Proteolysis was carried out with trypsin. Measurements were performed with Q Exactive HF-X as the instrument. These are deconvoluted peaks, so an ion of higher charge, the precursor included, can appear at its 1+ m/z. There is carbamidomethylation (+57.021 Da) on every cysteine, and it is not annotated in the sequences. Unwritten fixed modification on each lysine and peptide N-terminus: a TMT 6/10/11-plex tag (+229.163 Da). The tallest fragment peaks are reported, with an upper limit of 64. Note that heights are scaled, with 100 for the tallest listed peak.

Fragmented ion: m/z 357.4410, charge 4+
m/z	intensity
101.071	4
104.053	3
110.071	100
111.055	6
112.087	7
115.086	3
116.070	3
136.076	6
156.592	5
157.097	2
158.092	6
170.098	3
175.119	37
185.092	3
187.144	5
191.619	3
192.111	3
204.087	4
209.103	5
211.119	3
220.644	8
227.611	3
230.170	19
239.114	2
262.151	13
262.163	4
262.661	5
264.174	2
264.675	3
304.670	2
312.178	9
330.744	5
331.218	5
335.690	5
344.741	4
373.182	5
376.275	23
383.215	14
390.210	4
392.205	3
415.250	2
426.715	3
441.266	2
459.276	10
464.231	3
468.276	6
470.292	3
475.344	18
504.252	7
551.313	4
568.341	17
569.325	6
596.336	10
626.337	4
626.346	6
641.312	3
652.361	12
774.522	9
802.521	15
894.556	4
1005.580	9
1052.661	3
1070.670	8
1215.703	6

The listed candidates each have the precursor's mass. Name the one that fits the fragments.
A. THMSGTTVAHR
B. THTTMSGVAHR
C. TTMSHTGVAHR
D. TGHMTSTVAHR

Candidate B, THTTMSGVAHR. Number of matched b and y ions: 7 for A, 10 for B, 6 for C and 7 for D.

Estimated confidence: confident, 99%
Annotated peaks:
ion	m/z
Imm-M	104.053
Imm-H	110.071
Imm-R-NH3	112.087
y2++	156.592
int. GV	157.097
y1-NH3+	158.092
y1+	175.119
y3++	192.111
int. AH	209.103
int. HT-CO	211.119
intact tag	230.170
int. HT	239.114
y6-H2O++	304.670
y2+	312.178
b1+	331.218
b4++	335.690
y3+	383.215
b5-H2O++	392.205
b7-H2O++	464.231
b2+	468.276
b3-H2O+	551.313
b3+	569.325
y6+	626.337
b4-H2O+	652.361